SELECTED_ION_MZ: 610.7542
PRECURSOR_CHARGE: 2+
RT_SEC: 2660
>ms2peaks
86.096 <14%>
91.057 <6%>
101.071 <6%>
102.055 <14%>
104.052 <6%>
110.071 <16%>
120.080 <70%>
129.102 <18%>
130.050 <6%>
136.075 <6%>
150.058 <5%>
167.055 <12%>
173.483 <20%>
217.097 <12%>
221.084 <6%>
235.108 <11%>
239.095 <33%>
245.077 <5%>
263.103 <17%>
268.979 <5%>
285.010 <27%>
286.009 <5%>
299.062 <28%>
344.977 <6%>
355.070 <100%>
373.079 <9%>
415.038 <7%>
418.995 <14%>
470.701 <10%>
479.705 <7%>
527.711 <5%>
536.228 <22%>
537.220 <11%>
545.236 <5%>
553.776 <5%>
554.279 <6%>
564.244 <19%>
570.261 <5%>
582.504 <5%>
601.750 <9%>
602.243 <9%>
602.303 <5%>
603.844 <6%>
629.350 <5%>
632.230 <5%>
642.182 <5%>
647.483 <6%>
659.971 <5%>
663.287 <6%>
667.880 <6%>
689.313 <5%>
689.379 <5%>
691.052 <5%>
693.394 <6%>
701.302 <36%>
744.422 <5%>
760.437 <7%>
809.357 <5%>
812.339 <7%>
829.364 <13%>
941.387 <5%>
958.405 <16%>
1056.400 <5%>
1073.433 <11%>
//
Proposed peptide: FDEQHREEM, probability 0.99
PTMs: none
Formula: C50H73N15O19S
Monoisotopic mass: 1219.4928 Da
Precursor mass error: +0.9 ppm
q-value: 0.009
Protein match: Transcription initiation factor TFIID subunit 1 (TAF1, P21675)
Location: 1233-1241
Residues whose order the peaks leave open: R6-E8
Assignments: [(101.071, "imm(Q)"), (102.055, "imm(E)"), (104.052, "imm(M)"), (110.071, "imm(H)"), (120.080, "imm(F)"), (150.058, "y1"), (235.108, "a2"), (263.103, "b2"), (470.701, "y7-H2O++"), (479.705, "y7++"), (527.711, "b8-NH3++"), (536.228, "b8++"), (537.220, "y8++"), (564.244, "y4"), (601.750, "precursor-H2O++"), (602.243, "precursor-NH3++"), (701.302, "y5"), (812.339, "y6-NH3"), (829.364, "y6"), (958.405, "y7"), (1056.400, "y8-NH3"), (1073.433, "y8")]

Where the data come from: Sample origin: Homo sapiens. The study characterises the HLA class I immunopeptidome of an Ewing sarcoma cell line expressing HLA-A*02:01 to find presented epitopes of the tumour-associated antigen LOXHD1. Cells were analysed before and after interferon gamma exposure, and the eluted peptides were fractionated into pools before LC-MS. The sample: run type: fraction series; strain: SK-N-MC expressing HLA-A*02:01; material: cells; health: Ewing sarcoma; treatment: interferon gamma; dose: 100 IU/mL; time: 24 h; extract: HLA class I peptides (bb7.2 immunoprecipitation); fraction: 7. Protease: none. Run on Orbitrap Fusion, fragmented with HCD.